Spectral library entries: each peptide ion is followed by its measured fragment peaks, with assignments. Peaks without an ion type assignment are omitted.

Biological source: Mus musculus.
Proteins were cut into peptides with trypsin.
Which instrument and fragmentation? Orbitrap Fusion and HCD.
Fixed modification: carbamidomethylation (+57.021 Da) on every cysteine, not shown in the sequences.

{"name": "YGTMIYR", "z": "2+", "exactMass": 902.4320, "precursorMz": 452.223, "peakList": [[136.08,1.000,"Y immonium"],[158.09,0.046,"y1-NH3"],[175.12,0.296,"y1"],[193.10,0.091,"a2"],[221.09,0.156,"b2"],[304.13,0.029,"b3-H2O"],[321.16,0.105,"y2-NH3"],[322.14,0.042,"b3"],[338.18,0.131,"y2"],[361.69,0.100,"y6-H2O^2+"],[434.24,0.037,"y3-NH3"],[443.22,0.037,"precursor-H2O^2+"],[582.31,0.236,"y4"],[683.35,0.264,"y5"],[722.37,0.216,"y6-H2O"],[740.38,0.691,"y6"]]}
Probability correct: 0.99

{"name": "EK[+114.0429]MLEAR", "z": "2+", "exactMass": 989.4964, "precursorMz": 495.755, "peakList": [[158.09,0.022,"y1-NH3"],[175.12,0.111,"y1"],[217.14,0.019,"internal ML-CO"],[229.13,0.026,"y2-NH3"],[245.13,0.022,"internal ML"],[246.16,0.360,"y2"],[354.18,0.119,"b2-H2O"],[357.19,0.016,"y3-H2O"],[372.19,0.047,"b2"],[375.20,0.305,"y3"],[485.22,0.039,"b3-H2O"],[486.75,0.120,"precursor-H2O^2+"],[488.28,0.417,"y4"],[503.23,0.029,"b3"],[598.31,0.016,"b4-H2O"],[601.31,0.016,"y5-H2O"],[619.32,1.000,"y5"],[861.46,0.024,"y6"]]}
Probability correct: 0.99

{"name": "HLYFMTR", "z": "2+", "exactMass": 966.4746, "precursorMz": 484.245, "peakList": [[110.07,0.648,"H immonium"],[120.08,0.081,"F immonium"],[136.08,0.088,"Y immonium"],[158.09,0.033,"y1-NH3"],[175.12,0.169,"y1"],[223.16,0.501,"a2"],[233.09,0.019,"internal MT"],[251.15,0.354,"b2"],[259.14,0.067,"y2-NH3"],[276.17,0.016,"y2"],[277.16,0.027,"internal LY"],[283.14,0.029,"internal YF-CO"],[311.14,0.056,"internal YF"],[390.18,0.058,"y3-NH3"],[396.20,0.085,"b3-H2O"],[407.21,0.028,"y3"],[414.21,0.019,"b3"],[424.22,0.033,"internal LYF"],[475.24,0.024,"precursor-H2O^2+"],[537.25,0.028,"y4-NH3"],[554.27,0.153,"y4"],[561.28,0.026,"b4"],[700.31,0.028,"y5-NH3"],[717.34,1.000,"y5"],[830.42,0.661,"y6"]]}
Probability correct: 0.99

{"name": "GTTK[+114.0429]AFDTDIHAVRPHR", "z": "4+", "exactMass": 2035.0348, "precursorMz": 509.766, "peakList": [[110.07,0.156,"H immonium"],[120.08,0.395,"F immonium"],[131.08,0.146,"a2"],[141.07,0.053,"b2-H2O"],[159.08,0.114,"b2"],[175.12,0.419,"y1"],[191.12,0.190,"internal AF-CO"],[219.11,0.056,"internal AF"],[242.11,0.092,"b3-H2O"],[251.15,0.051,"internal IH"],[263.10,0.078,"internal FD"],[291.50,0.223,"y7^3+"],[314.18,0.060,"internal K[+114.0429]A"],[329.20,0.278,"y8^3+"],[344.19,0.052,"internal TK[+114.0429]"],[368.22,0.348,"y6^2+"],[401.22,0.140,"y10^3+"],[409.23,0.139,"y3"],[415.23,0.065,"internal TK[+114.0429]A"],[428.24,0.115,"y7-NH3^2+"],[436.75,0.678,"y7^2+"],[488.59,0.057,"y12^3+"],[493.29,0.711,"y8^2+"],[512.27,0.055,"y13^3+"],[550.81,0.471,"y9^2+"],[592.82,0.091,"y10-NH3^2+"],[592.98,0.061,"y14^3+"],[593.32,0.093,"y14^3+ M+1"],[601.33,0.692,"y10^2+"],[647.37,0.050,"y5-NH3"],[649.84,0.134,"y11-H2O^2+"],[650.34,0.183,"y11-H2O^2+ M+1"],[658.85,1.000,"y11^2+"],[718.41,0.135,"y6-NH3"],[723.38,0.073,"y12-H2O^2+"],[723.87,0.086,"y12-NH3^2+"],[732.38,0.626,"y12^2+"],[758.89,0.075,"y13-H2O^2+"],[759.40,0.116,"y13-H2O^2+ M+1"],[767.90,0.673,"y13^2+"],[855.47,0.056,"y7-NH3"]]}
Probability correct: 0.99

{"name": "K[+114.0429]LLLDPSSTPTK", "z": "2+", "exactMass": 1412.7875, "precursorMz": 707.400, "peakList": [[129.10,0.243,"y1-H2O"],[147.11,0.147,"y1"],[327.20,0.076,"y3-H2O"],[328.23,0.242,"a2"],[345.21,0.342,"y3"],[356.23,0.163,"b2"],[446.26,0.117,"y4"],[469.31,0.230,"b3"],[582.40,0.072,"b4"],[697.42,0.101,"b5"],[699.37,0.085,"y7-H2O"],[717.38,1.000,"y7"],[832.40,0.307,"y8"],[945.48,0.362,"y9"],[1058.58,0.637,"y10"],[1171.66,0.239,"y11"]]}
Probability correct: 0.99

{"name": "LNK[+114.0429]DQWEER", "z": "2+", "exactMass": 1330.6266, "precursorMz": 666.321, "peakList": [[158.09,0.055,"y1-NH3"],[175.12,0.210,"y1"],[200.14,0.059,"a2"],[211.11,0.062,"b2-NH3"],[228.13,0.072,"b2"],[304.16,0.292,"y2"],[357.19,0.060,"internal NK[+114.0429]"],[433.20,0.255,"y3"],[470.27,0.089,"b3"],[486.23,0.053,"internal K[+114.0429]DQ"],[552.76,0.149,"y7^2+"],[585.30,0.059,"b4"],[601.28,0.122,"y4-H2O"],[619.28,0.433,"y4"],[657.81,0.064,"precursor-NH3^2+"],[729.33,0.079,"y5-H2O"],[747.34,0.498,"y5"],[862.37,1.000,"y6"],[1087.48,0.058,"y7-NH3"],[1104.51,0.536,"y7"],[1201.53,0.075,"y8-NH3"]]}
Probability correct: 0.99